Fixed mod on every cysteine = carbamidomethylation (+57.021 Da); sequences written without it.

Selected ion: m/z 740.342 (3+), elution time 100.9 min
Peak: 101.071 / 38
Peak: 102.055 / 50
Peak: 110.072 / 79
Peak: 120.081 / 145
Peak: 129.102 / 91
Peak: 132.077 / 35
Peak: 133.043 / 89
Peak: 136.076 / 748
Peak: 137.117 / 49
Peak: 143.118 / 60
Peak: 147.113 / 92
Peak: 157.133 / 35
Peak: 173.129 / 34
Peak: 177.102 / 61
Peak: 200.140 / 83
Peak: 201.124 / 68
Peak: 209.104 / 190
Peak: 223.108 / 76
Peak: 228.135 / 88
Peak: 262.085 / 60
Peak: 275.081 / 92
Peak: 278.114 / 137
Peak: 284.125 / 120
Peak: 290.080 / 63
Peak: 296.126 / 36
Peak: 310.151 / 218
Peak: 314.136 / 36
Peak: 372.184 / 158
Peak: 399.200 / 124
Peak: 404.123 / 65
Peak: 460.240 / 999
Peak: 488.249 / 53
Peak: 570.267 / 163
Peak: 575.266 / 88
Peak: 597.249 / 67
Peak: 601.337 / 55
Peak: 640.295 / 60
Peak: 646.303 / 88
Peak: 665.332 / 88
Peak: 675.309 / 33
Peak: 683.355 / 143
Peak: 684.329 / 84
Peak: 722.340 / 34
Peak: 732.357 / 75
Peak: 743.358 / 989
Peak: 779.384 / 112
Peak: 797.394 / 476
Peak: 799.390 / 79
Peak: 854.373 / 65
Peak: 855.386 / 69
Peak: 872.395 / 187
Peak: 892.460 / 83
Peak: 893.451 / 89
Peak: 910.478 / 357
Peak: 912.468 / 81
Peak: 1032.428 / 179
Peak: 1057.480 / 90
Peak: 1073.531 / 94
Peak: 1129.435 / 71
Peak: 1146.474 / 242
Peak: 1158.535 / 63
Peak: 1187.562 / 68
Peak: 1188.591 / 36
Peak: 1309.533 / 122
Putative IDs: {"AHTPYINIYNCEPAN[Deamidated]PSEK": 0.99}
Modifications: deamidation on N15 | Share of listed intensity explained: 84% | Cleavages seen: 14 of 18 | From protein: B-lymphocyte antigen CD20 (MS4A1, P11836) | Residues: 157-175 | Taxon: Homo sapiens | Stretches of unproven order: A1-H2, P4-Y5, P16-E18
Assigned peaks: {"y1": 147.113, "y4": 460.240, "y5": 575.266, "y6": 646.303, "y7": 743.358, "y7(2+)": 372.184, "y8": 872.395, "y9": 1032.428, "y10": 1146.474, "y11": 1309.533, "b2": 209.104, "b3": 310.151, "b5": 570.267, "b6": 683.355, "b7": 797.394, "b7(2+)": 399.200, "b8": 910.478, "b9": 1073.531, "y1-H2O": 129.102, "y10-NH3": 1129.435, "b6-H2O": 665.332, "b7-H2O": 779.384, "b8-H2O": 892.460, "b8-NH3": 893.451, "internal-IN-CO": 200.140, "internal-IN": 228.135, "internal-CE-CO": 262.085, "internal-NC": 275.081, "internal-YN": 278.114, "internal-PAN[Deamidated]": 284.125, "internal-CE": 290.080, "internal-PSE-H2O": 296.126, "internal-PSE": 314.136, "internal-NCE": 404.123, "internal-PYIN": 488.249, "internal-PAN[Deamidated]PSE": 597.249, "internal-PYINI": 601.337, "immonium E": 102.055, "immonium H": 110.072, "immonium C(cam)": 133.043, "immonium Y": 136.076}

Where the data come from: The sample is from Homo sapiens. Experimental condition: material: formalin-fixed paraffin-embedded tumor tissue; clinical group: diffuse large B-cell lymphoma; mixed: patient tumor and super-SILAC cell line standard; extract: tryptic peptides, strong anion exchange fractionation. The digestion used trypsin. Fragmentation method: HCD.